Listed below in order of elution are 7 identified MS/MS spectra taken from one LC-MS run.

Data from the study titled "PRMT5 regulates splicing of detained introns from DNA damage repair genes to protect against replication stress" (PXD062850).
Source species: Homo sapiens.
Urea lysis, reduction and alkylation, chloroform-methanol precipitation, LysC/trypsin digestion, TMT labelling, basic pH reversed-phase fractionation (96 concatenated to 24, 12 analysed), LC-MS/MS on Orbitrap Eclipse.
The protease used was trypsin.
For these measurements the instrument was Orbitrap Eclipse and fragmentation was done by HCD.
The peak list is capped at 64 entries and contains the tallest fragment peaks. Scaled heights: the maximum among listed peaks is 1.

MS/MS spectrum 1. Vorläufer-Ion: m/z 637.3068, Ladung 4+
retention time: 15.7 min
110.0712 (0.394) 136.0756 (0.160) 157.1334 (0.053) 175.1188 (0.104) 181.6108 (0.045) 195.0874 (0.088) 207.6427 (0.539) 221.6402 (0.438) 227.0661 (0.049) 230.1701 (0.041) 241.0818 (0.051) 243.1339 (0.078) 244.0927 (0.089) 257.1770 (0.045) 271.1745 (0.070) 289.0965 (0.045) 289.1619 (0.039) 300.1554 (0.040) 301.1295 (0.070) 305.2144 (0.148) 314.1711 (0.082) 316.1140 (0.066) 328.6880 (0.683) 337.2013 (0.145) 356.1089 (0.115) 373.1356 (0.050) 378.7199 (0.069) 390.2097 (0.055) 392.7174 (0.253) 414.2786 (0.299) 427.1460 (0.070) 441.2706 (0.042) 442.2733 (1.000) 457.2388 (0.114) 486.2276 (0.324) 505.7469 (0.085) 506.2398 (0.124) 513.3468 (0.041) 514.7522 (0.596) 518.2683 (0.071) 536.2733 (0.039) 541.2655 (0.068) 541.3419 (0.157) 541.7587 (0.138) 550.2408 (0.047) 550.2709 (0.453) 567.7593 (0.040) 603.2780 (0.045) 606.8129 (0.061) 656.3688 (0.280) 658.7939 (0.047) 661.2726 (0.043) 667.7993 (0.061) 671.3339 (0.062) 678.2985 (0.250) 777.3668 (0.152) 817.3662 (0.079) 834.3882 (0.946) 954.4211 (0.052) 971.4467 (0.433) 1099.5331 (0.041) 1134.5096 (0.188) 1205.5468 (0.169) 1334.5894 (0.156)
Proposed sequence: (+304.21)-HVDQEDAIEAYHGVC(+57.02)QTNR
Certainty: very strong, 99%
Not ruled out: none
Mods: a TMTpro tag on the N-terminus and carbamidomethylation on C15 | Molecular formula: C100[13C]7H165N31[15N]2O37S | Theoretical neutral mass: 2545.1940 Da | Cleavages seen: 18 of 18 | Source protein: Isoform 2 of Unconventional myosin-Vb (MYO5B, Q9ULV0-2)
Labelled peaks: 175.1188 y(1), 289.1619 y(2), 390.2097 y(3), 518.2683 y(4), 678.2985 y(5), 777.3668 y(6), 834.3882 y(7), 971.4467 y(8), 486.2276 y(8)++, 1134.5096 y(9), 567.7593 y(9)++, 1205.5468 y(10), 603.2780 y(10)++, 1334.5894 y(11), 667.7993 y(11)++, 817.3662 y(14)++, 442.2733 b(1), 221.6402 b(1)++, 541.3419 b(2), 271.1745 b(2)++, 656.3688 b(3), 328.6880 b(3)++, 392.7174 b(4)++, 457.2388 b(5)++, 514.7522 b(6)++, 1099.5331 b(7), 550.2709 b(7)++, 606.8129 b(8)++, 671.3339 b(9)++, 661.2726 y(5)-NH3, 954.4211 y(8)-NH3, 658.7939 y(11)-H2O++, 505.7469 b(6)-H2O++, 506.2398 b(6)-NH3++, 541.2655 b(7)-H2O++, 541.7587 b(7)-NH3++, 414.2786 a(1), 513.3468 a(2), 195.0874 int. HG, 243.1339 int. IE, 244.0927 int. DQ, 289.0965 int. C(+57.02)Q, 300.1554 int. DAI, 301.1295 int. YH, 314.1711 int. AIE, 316.1140 int. EDA, 373.1356 int. DQE, 110.0712 imm. H, 136.0756 imm. Y, 305.2144 whole tag

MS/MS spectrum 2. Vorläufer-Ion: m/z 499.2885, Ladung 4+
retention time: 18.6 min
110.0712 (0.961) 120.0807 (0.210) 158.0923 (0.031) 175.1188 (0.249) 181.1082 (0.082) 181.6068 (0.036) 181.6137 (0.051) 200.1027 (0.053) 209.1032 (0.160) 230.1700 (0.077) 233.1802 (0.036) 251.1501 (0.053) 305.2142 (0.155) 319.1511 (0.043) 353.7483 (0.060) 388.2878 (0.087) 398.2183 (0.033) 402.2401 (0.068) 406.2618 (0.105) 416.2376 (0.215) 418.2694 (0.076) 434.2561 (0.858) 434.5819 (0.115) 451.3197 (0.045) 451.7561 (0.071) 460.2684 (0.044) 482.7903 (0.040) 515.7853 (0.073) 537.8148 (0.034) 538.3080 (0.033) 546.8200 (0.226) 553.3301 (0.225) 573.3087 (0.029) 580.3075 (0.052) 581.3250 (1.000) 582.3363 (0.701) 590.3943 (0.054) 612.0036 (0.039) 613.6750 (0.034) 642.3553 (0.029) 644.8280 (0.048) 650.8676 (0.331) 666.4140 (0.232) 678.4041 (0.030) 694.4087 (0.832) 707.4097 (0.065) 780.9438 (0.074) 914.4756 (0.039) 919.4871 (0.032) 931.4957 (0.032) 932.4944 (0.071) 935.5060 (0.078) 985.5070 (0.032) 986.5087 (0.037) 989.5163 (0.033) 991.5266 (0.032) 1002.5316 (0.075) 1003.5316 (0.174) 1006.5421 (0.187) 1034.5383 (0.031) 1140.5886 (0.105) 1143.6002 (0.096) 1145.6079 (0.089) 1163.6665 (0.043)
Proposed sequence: (+304.21)-EFLHAQEEVK(+304.21)R
Certainty: very strong, 99%
Not ruled out: none
Mods: a TMTpro tag on the N-terminus and a TMTpro tag on K10 | Molecular formula: C77[13C]14H146N20[15N]4O25 | Theoretical neutral mass: 1993.1242 Da | Cleavages seen: 9 of 10 | Source protein: 26S proteasome regulatory subunit 6B (PSMC4, P43686)
Labelled peaks: 175.1188 y(1), 353.7483 y(3)++, 418.2694 y(4)++, 482.7903 y(5)++, 546.8200 y(6)++, 1163.6665 y(7), 582.3363 y(7)++, 650.8676 y(8)++, 707.4097 y(9)++, 780.9438 y(10)++, 434.2561 b(1), 581.3250 b(2), 694.4087 b(3), 416.2376 b(4)++, 451.7561 b(5)++, 515.7853 b(6)++, 580.3075 b(7)++, 644.8280 b(8)++, 158.0923 y(1)-NH3, 590.3943 y(2)-NH3, 537.8148 y(6)-H2O++, 538.3080 y(6)-NH3++, 642.3553 y(8)-NH3++, 406.2618 a(1), 553.3301 a(2), 666.4140 a(3), 181.1082 int. HA-CO, 200.1027 int. AQ, 209.1032 int. HA, 251.1501 int. LH, 398.2183 int. FLH, 110.0712 imm. H, 120.0807 imm. F, 305.2142 whole tag

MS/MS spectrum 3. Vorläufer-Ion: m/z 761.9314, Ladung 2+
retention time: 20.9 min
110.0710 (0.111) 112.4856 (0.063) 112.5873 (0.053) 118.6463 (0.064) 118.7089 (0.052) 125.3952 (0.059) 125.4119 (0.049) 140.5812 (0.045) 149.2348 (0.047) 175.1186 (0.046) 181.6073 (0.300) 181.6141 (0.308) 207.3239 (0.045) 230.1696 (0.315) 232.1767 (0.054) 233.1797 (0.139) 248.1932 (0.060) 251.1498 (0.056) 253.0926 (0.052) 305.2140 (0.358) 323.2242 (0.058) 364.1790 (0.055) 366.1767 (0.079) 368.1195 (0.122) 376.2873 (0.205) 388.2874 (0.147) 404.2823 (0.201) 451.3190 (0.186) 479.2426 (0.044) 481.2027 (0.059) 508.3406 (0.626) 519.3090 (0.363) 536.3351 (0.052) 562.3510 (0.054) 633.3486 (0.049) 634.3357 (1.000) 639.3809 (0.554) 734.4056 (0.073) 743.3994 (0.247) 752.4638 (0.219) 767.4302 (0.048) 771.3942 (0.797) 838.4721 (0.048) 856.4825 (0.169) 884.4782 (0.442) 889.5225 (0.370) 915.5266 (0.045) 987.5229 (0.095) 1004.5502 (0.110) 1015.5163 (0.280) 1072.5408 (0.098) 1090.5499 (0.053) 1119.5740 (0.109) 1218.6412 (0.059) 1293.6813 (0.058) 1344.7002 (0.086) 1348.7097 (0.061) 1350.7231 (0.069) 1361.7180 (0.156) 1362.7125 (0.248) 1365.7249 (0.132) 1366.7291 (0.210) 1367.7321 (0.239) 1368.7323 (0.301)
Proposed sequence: (+304.21)-VDDHLMGK(+304.21)
Certainty: very strong, 99%
Not ruled out: none
Mods: a TMTpro tag on the N-terminus and a TMTpro tag on K8 | Molecular formula: C54[13C]14H113N13[15N]4O19S | Theoretical neutral mass: 1521.8470 Da | Cleavages seen: 7 of 7 | Source protein: Luc7-like protein 3 (LUC7L3, O95232)
Labelled peaks: 451.3190 y(1), 508.3406 y(2), 639.3809 y(3), 752.4638 y(4), 889.5225 y(5), 1004.5502 y(6), 1119.5740 y(7), 404.2823 b(1), 519.3090 b(2), 634.3357 b(3), 771.3942 b(4), 884.4782 b(5), 1015.5163 b(6), 1072.5408 b(7), 987.5229 y(6)-NH3, 376.2873 a(1), 743.3994 a(4), 856.4825 a(5), 251.1498 int. HL, 253.0926 int. DH, 366.1767 int. DHL, 368.1195 int. DDH, 481.2027 int. DDHL, 110.0710 imm. H, 305.2140 whole tag

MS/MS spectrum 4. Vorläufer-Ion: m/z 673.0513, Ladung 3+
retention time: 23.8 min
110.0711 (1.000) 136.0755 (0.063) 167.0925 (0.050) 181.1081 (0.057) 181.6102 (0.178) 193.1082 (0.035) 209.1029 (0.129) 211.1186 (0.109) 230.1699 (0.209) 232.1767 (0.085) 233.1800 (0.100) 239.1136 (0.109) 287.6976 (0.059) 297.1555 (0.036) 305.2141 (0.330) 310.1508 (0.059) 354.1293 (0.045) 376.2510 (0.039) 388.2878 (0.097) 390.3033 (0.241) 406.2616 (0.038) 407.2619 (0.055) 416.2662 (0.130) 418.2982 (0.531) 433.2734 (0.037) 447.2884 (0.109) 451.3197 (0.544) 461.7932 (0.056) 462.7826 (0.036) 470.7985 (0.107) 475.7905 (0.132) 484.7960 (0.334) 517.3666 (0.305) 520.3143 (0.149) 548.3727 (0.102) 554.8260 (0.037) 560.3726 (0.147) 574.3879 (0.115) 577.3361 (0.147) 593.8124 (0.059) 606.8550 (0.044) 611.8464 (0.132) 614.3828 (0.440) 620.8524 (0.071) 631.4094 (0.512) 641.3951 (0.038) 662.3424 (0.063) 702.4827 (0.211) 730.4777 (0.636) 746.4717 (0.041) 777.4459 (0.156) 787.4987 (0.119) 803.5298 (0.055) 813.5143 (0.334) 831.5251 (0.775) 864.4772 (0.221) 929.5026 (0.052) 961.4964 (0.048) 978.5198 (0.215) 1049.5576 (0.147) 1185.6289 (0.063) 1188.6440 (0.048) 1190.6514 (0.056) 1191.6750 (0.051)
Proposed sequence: (+304.21)-IVGGVTHANSYYK(+304.21)
Certainty: very strong, 99%
Not ruled out: none
Mods: a TMTpro tag on the N-terminus and a TMTpro tag on K13 | Molecular formula: C80[13C]14H147N19[15N]4O25 | Theoretical neutral mass: 2016.1290 Da | Cleavages seen: 12 of 12 | Source protein: Trimeric intracellular cation channel type B (TMEM38B, Q9NVV0)
Labelled peaks: 451.3197 y(1), 614.3828 y(2), 777.4459 y(3), 864.4772 y(4), 978.5198 y(5), 1049.5576 y(6), 593.8124 y(7)++, 418.2982 b(1), 517.3666 b(2), 574.3879 b(3), 631.4094 b(4), 730.4777 b(5), 831.5251 b(6), 484.7960 b(7)++, 520.3143 b(8)++, 577.3361 b(9)++, 620.8524 b(10)++, 961.4964 y(5)-NH3, 813.5143 b(6)-H2O, 475.7905 b(7)-H2O++, 611.8464 b(10)-H2O++, 390.3033 a(1), 702.4827 a(5), 803.5298 a(6), 181.1081 int. HA-CO, 209.1029 int. HA, 211.1186 int. TH-CO, 239.1136 int. TH, 310.1508 int. THA, 110.0711 imm. H, 136.0755 imm. Y, 305.2141 whole tag

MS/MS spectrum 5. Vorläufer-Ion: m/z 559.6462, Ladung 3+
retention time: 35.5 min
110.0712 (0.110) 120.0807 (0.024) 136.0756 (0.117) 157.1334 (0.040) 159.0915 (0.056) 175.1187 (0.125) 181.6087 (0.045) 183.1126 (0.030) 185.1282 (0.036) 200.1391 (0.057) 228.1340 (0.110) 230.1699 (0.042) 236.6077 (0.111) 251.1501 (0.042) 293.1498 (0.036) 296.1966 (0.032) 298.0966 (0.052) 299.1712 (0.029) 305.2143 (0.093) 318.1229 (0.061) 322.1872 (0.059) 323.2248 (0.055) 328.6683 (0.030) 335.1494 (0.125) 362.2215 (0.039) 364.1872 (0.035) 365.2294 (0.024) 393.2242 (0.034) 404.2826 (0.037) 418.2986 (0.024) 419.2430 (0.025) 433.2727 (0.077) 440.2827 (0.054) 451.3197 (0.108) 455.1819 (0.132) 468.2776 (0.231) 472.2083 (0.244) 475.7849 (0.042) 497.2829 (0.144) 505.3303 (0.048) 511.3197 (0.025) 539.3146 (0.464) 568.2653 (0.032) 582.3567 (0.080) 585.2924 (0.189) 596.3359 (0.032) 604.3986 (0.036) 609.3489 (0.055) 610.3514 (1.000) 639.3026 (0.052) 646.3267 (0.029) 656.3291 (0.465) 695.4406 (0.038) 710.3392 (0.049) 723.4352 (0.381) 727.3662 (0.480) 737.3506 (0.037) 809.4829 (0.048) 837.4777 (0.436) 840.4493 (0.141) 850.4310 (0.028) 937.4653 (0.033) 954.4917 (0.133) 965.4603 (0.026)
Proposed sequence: (+304.21)-YAALNLAALHC(+57.02)R
Certainty: very strong, 99%
Not ruled out: none
Mods: a TMTpro tag on the N-terminus and carbamidomethylation on C11 | Molecular formula: C68[13C]7H122N20[15N]2O19S | Theoretical neutral mass: 1675.9153 Da | Cleavages seen: 11 of 11 | Source protein: Anaphase-promoting complex subunit 5 (ANAPC5, Q9UJX4)
Labelled peaks: 175.1187 y(1), 335.1494 y(2), 472.2083 y(3), 236.6077 y(3)++, 585.2924 y(4), 293.1498 y(4)++, 656.3291 y(5), 328.6683 y(5)++, 727.3662 y(6), 364.1872 y(6)++, 840.4493 y(7), 954.4917 y(8), 468.2776 b(1), 539.3146 b(2), 610.3514 b(3), 723.4352 b(4), 837.4777 b(5), 318.1229 y(2)-NH3, 455.1819 y(3)-NH3, 568.2653 y(4)-NH3, 639.3026 y(5)-NH3, 710.3392 y(6)-NH3, 937.4653 y(8)-NH3, 440.2827 a(1), 511.3197 a(2), 582.3567 a(3), 695.4406 a(4), 809.4829 a(5), 157.1334 int. AL-CO, 185.1282 int. AL, 200.1391 int. LN-CO, 228.1340 int. LN, 251.1501 int. LH, 298.0966 int. HC(+57.02), 299.1712 int. ALN, 322.1872 int. ALH, 393.2242 int. AALH, 110.0712 imm. H, 136.0756 imm. Y, 305.2143 whole tag

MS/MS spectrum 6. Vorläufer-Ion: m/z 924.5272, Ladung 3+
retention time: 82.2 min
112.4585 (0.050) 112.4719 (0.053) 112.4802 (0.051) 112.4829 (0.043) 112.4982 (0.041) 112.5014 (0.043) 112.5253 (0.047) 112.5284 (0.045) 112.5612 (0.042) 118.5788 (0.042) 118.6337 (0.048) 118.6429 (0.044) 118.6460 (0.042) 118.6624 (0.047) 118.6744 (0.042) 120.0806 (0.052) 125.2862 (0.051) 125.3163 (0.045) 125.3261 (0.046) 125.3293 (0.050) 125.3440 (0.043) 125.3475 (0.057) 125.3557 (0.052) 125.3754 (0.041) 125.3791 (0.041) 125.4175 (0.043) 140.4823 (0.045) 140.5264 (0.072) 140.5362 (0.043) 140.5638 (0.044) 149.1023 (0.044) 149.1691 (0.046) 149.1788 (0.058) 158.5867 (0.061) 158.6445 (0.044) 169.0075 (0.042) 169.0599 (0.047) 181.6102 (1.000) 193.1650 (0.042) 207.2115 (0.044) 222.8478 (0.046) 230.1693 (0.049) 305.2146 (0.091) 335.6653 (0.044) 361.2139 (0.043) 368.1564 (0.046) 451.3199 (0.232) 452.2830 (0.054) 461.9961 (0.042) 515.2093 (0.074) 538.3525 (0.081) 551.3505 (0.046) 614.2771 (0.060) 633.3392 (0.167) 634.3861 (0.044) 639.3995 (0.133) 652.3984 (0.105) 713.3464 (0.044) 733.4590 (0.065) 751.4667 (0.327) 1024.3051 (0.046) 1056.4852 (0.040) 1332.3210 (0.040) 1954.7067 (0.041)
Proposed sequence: (+304.21)-FVTVPSSNEVVTNLEVLTSK(+304.21)
Certainty: strong, 90%
Not ruled out: none
Mods: a TMTpro tag on the N-terminus and a TMTpro tag on K20 | Molecular formula: C112[13C]14H209N25[15N]4O39 | Theoretical neutral mass: 2770.5614 Da | Cleavages seen: 7 of 19 | Source protein: Spatacsin (SPG11, Q96JI7)
Labelled peaks: 451.3199 y(1), 538.3525 y(2), 639.3995 y(3), 452.2830 b(1), 551.3505 b(2), 652.3984 b(3), 751.4667 b(4), 634.3861 b(3)-H2O, 733.4590 b(4)-H2O, 515.2093 int. PSSNE, 614.2771 int. PSSNEV, 120.0806 imm. F, 305.2146 whole tag

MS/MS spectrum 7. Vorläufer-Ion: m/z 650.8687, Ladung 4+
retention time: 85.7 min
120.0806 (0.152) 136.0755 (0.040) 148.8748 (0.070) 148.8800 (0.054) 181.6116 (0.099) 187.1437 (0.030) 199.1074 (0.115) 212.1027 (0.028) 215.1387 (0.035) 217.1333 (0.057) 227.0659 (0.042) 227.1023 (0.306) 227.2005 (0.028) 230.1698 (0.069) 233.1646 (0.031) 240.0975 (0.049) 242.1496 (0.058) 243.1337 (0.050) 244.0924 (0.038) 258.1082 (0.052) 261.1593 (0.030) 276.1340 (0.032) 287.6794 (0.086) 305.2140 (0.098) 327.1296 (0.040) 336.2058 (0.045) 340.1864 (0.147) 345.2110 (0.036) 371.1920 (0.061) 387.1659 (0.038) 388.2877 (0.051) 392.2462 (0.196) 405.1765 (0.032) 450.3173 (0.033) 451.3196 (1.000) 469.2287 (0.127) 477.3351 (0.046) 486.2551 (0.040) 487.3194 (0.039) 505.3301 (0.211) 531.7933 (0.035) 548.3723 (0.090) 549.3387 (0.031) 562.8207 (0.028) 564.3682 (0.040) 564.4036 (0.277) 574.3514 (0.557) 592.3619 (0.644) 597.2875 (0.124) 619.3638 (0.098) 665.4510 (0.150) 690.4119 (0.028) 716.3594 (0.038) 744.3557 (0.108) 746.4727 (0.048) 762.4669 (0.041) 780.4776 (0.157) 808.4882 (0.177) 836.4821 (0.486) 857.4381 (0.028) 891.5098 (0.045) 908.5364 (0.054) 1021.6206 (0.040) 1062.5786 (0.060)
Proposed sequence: (+304.21)-SISPFPELEQFLQDTIK(+304.21)
Certainty: very strong, 99%
Not ruled out: none
Mods: a TMTpro tag on the N-terminus and a TMTpro tag on K17 | Molecular formula: C108[13C]14H192N22[15N]4O35 | Theoretical neutral mass: 2599.4395 Da | Cleavages seen: 11 of 16 | Source protein: FAD synthase (FLAD1, Q8NFF5)
Labelled peaks: 451.3196 y(1), 564.4036 y(2), 665.4510 y(3), 780.4776 y(4), 908.5364 y(5), 1021.6206 y(6), 392.2462 b(1), 505.3301 b(2), 592.3619 b(3), 836.4821 b(5), 1062.5786 b(7), 762.4669 y(4)-H2O, 891.5098 y(5)-NH3, 487.3194 b(2)-H2O, 574.3514 b(3)-H2O, 477.3351 a(2), 564.3682 a(3), 808.4882 a(5), 187.1437 int. TI-CO, 199.1074 int. PE-CO, 215.1387 int. TI, 227.1023 int. PE, 233.1646 int. FL-CO, 240.0975 int. EQ-H2O, 242.1496 int. LQ, 243.1337 int. EL, 244.0924 int. QD, 258.1082 int. EQ, 261.1593 int. FL, 276.1340 int. QF, 340.1864 int. PEL, 371.1920 int. LEQ, 387.1659 int. EQF-H2O, 405.1765 int. EQF, 469.2287 int. PELE, 597.2875 int. PELEQ, 744.3557 int. PELEQF, 120.0806 imm. F, 305.2140 whole tag